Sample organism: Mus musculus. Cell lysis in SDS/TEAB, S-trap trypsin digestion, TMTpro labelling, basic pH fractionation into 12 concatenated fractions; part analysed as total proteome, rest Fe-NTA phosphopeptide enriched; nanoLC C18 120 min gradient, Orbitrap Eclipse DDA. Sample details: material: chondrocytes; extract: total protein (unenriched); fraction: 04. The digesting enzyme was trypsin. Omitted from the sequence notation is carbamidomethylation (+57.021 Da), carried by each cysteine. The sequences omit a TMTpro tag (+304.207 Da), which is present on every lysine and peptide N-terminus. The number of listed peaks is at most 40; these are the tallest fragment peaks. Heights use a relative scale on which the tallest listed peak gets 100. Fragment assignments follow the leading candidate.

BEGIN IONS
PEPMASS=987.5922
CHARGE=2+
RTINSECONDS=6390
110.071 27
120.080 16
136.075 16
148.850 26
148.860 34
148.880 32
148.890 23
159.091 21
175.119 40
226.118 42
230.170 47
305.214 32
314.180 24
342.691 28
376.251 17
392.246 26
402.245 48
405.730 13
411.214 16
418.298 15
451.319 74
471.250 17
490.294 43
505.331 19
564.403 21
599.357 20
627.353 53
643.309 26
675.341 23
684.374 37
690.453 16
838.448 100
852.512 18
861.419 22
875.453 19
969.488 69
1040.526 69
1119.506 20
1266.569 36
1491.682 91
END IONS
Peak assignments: y1 +K at 451.319 | y2 +L at 564.403 | b1 +S at 392.246 | b2 +L at 505.331 | b5 +IAY at 852.512 | imm Y at 136.075 | tag ion at 305.214
Peptide matches:
1) SLIAYVGDSTVLK (90%)
Mass error: +0.2 ppm
Matched intensity: 15%
Bond coverage: 5 of 12
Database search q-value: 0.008
Protein: Embigin (Emb, P21995)
Residues: 169-181
Neutral mass: 1973.170 Da
Likely also present: ANHGPGMAMNWPQFEEWSADLNR/3 at m/z 988.13, with y1 at 175.119 | y3 at 402.245 | b2 at 490.294 | b3 at 627.353 | y6 at 675.341 | b4 at 684.374 | b6 at 838.448 | y7 at 861.419 | b7 at 969.488 | b8 at 1040.526 | y9 at 1119.506 | y10 at 1266.569 | y12 at 1491.682